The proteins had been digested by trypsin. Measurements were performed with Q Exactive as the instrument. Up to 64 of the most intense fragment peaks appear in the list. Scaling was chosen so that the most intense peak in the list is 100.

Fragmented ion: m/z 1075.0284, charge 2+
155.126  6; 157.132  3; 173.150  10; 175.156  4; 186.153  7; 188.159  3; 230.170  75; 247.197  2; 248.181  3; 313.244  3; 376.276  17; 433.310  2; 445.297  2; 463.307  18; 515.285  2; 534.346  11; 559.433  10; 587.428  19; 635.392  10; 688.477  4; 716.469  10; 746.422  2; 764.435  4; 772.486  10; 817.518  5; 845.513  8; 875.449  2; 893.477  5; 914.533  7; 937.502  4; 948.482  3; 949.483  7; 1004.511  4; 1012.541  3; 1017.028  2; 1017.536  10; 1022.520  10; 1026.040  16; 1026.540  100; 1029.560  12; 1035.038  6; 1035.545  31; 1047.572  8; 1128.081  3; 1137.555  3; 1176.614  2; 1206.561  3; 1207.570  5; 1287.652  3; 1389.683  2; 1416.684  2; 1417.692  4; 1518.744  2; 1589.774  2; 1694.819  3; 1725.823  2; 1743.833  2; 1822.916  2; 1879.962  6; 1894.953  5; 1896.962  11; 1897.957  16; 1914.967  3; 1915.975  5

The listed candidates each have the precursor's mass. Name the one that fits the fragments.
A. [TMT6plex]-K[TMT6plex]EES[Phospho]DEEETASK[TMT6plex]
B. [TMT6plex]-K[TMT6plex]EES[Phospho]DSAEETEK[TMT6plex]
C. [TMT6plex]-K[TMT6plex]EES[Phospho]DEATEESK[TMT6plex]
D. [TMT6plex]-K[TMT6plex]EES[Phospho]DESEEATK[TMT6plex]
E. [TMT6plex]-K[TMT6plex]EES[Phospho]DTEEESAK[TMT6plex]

Option A, [TMT6plex]-K[TMT6plex]EES[Phospho]DEEETASK[TMT6plex]. Tally of matched b and y ions: 11 for A, 6 for B, 8 for C, 7 for D and 7 for E.

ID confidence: 99%
Matched peaks: intact tag 230.170, y1 376.276, y2-H2O 445.297, y2 463.307, y3 534.346, a1 559.433, b1 587.428, y4 635.392, a2 688.477, b2 716.469, y5-H2O 746.422, y5 764.435, a3 817.518, b3 845.513, y6 893.477, b4-H3PO4 914.533, y7-H2O 1004.511, y7 1022.520, parent-H3PO4²⁺ 1026.040, b5-H3PO4 1029.560, y8 1137.555, y9-H3PO4 1206.561, b7-H3PO4 1287.652, b8-H3PO4 1416.684, b8-H3PO4 13C 1417.692